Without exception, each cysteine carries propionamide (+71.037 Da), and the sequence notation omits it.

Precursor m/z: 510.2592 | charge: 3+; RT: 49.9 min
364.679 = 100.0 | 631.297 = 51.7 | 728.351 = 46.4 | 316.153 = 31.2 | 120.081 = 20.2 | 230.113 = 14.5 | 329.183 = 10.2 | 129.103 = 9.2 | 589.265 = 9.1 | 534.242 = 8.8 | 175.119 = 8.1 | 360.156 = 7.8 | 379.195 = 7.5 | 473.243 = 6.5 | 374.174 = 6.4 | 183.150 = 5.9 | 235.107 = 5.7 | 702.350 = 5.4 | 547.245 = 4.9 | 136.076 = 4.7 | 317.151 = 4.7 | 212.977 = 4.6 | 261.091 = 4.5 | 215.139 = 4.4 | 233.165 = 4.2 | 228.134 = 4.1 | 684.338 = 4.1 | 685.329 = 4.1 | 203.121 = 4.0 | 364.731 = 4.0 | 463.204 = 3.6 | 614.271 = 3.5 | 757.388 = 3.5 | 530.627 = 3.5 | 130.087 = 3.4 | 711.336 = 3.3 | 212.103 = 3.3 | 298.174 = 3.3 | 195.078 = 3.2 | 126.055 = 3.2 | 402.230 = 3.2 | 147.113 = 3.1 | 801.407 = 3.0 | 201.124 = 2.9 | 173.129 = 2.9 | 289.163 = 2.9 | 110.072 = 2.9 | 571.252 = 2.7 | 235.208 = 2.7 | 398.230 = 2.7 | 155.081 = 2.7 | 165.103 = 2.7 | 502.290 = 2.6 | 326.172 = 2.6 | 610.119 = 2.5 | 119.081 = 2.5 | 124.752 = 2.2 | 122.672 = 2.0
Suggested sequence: TQVMELVPPANCR
Conf.: firm
Chemical formula: C64H109N19O20S2
Monoisotopic mass: 1527.7538 Da
Mass error: +1.3 ppm
Bonds covered: 9 of 12
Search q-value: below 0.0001
Organism: Bos taurus
Precursor neutral mass: 1527.756 Da
Order taken from the database: T1-Q2, M4-E5, N11-C12
Matched peaks: 175.12 (y1), 212.10 (b2-H2O), 228.13 (QV internal), 230.11 (b2), 261.09 (ME internal), 316.15 (y5 2+), 329.18 (b3), 360.16 (VME internal), 364.68 (y6 2+), 374.17 (MEL internal), 463.20 (y3), 473.24 (VMEL internal), 534.24 (y4), 571.25 (b5-H2O), 589.27 (b5), 614.27 (y5-NH3), 631.30 (y5), 684.34 (b6-H2O), 685.33 (b6-NH3), 702.35 (b6), 728.35 (y6)

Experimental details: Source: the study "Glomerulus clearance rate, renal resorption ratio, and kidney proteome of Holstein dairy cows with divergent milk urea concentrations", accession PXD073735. In terms of species, the sample is from Bos taurus. Experimental condition: strain: German Holstein; material: kidney cortex and medulla; medium: total mixed ration, 15% crude protein. For digestion, trypsin was used. Measurements were performed with Q Exactive HF as the instrument.